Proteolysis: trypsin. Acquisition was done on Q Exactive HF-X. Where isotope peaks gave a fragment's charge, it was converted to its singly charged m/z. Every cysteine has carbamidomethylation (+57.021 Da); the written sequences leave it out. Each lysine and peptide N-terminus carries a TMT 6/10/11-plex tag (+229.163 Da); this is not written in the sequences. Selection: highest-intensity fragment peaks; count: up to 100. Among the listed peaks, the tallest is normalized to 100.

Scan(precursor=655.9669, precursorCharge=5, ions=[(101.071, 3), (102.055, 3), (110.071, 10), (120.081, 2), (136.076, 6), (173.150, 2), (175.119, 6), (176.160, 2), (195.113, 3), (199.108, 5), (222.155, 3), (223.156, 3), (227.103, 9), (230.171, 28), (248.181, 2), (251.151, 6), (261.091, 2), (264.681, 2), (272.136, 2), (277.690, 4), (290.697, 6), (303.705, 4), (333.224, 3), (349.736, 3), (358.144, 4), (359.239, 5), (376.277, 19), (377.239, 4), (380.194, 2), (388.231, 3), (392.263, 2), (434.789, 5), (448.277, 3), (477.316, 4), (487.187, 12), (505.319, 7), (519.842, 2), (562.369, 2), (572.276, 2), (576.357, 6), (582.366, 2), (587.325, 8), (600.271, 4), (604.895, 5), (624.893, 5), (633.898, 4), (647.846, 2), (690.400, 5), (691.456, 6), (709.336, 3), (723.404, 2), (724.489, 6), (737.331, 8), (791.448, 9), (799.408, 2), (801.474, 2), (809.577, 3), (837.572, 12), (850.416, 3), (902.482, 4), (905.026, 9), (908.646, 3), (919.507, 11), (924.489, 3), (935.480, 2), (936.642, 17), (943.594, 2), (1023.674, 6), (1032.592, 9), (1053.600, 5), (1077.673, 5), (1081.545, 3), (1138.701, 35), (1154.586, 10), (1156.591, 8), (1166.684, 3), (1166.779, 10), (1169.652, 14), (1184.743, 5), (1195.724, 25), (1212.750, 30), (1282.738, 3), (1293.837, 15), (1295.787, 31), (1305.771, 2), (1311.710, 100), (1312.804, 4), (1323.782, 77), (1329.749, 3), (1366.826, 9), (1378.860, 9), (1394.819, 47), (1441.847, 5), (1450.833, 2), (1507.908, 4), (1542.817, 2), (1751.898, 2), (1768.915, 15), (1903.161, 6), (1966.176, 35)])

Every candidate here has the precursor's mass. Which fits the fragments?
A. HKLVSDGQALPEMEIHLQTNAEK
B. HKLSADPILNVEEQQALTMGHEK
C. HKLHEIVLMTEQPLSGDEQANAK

A; HKLVSDGQALPEMEIHLQTNAEK.

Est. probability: 0.99
Peaks accounted for: 101.07 = imm(Q), 102.06 = imm(E), 110.07 = imm(H), 199.11 = internal PE-28, 223.16 = internal IH-28, 227.10 = internal PE, 230.17 = whole tag, 251.15 = internal IH, 261.09 = internal EM, 358.14 = internal PEM, 376.28 = y_1, 380.19 = internal EIH, 487.19 = internal PEME, 505.32 = y_2, 576.36 = y_3, 600.27 = internal PEMEI, 690.40 = y_4, 724.49 = b_2, 737.33 = internal PEMEIH, 791.45 = y_5, 809.58 = a_3, 837.57 = b_3, 902.48 = y_6-17, 908.65 = a_4, 919.51 = y_6, 936.64 = b_4, 1023.67 = b_5, 1032.59 = y_7, 1138.70 = b_6, 1169.65 = y_8, 1195.72 = b_7, 1282.74 = y_9, 1295.79 = a_8, 1305.77 = b_8-18, 1323.78 = b_8, 1366.83 = a_9, 1394.82 = b_9, 1507.91 = b_10, 1542.82 = y_11, 1751.90 = y_13-17, 1768.92 = y_13